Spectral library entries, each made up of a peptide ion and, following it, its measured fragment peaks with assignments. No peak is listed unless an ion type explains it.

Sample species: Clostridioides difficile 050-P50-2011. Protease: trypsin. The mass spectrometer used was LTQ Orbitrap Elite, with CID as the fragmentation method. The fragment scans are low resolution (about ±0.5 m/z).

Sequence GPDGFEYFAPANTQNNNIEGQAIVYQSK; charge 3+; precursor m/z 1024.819
525.28=0.211 [y4+];624.52=0.189 [y5+]
732.41=0.085 [y13++];737.54=0.154 [y6+]
808.44=0.106 [y7+];904.28=0.087 [y16++]
913.38=0.275 [b8+];914.57=0.154 [b8+ M+1]
919.55=0.087 [b17++ or y8-NH3+];960.91=0.099 [y17++]
976.15=0.596 [b18++];984.40=1.000 [b9+]
993.67=0.267 [y9+];1045.34=0.787 [y19++]
1080.67=0.585 [y20++];1122.62=0.435 [y10+]
1123.58=0.093 [y10+ M+1];1133.31=0.185 [b21++]
1154.55=0.153 [y21++];1168.89=0.335 [b22++]
1225.33=0.201 [b23++];1235.64=0.151 [y11+ or y22++]
1266.47=0.096 [b12+];1274.88=0.341 [b24++]
Chance of being right: 0.99

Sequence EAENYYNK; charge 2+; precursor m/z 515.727
183.04=0.062 [b2-H2O+];244.13=0.135 [y2-NH3+]
261.11=0.327 [y2+];312.16=0.156 [b3-H2O+]
424.20=0.949 [y3+];425.25=0.095 [y3+ M+1]
426.16=0.281 [b4-H2O+];506.60=0.989 [parent-H2O++]
587.32=0.524 [y4+];588.49=0.128 [y4+ M+1]
589.22=1.000 [b5-H2O+];701.35=0.300 [y5+]
702.34=0.103 [y5+ M+1];752.30=0.233 [b6-H2O+]
770.41=0.043 [b6+];813.40=0.039 [y6-NH3+]
830.38=0.123 [y6+];831.47=0.037 [y6+ M+1]
866.37=0.129 [b7-H2O+];883.42=0.035 [y7-H2O+]
Chance of being right: 0.99

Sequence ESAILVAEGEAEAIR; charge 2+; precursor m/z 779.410
359.25=0.101 [y3+];383.22=0.045 [b4-H2O+]
401.17=0.034 [b4+];486.34=0.071 [a5+]
488.23=0.165 [y4+];496.28=0.102 [b5-H2O+]
514.34=0.100 [b5+];559.41=0.170 [y5+]
595.36=0.129 [b6-H2O+];613.40=0.218 [b6+]
666.42=0.134 [b7-H2O+];670.48=0.039 [y6-H2O+]
684.37=0.093 [b7+];688.40=0.084 [y6+]
745.41=0.817 [y7+];795.47=0.089 [b8-H2O+]
813.51=0.226 [b8+];814.56=0.078 [b8+ M+1]
856.44=0.047 [y8-H2O+];870.60=0.076 [b9+]
874.55=0.324 [y8+];875.41=0.057 [y8+ M+1]
945.53=1.000 [y9+];946.60=0.183 [y9+ M+1]
999.52=0.126 [b10+];1000.57=0.063 [b10+ M+1]
1044.61=0.539 [y10+];1045.59=0.094 [y10+ M+1]
1070.68=0.097 [b11+];1157.62=0.280 [y11+]
1158.72=0.125 [y11+ M+1];1199.72=0.164 [b12+]
1270.80=0.131 [y12+];1271.75=0.029 [y12+ M+1]
1383.76=0.210 [b14+];1384.83=0.148 [b14+ M+1]
Chance of being right: 0.99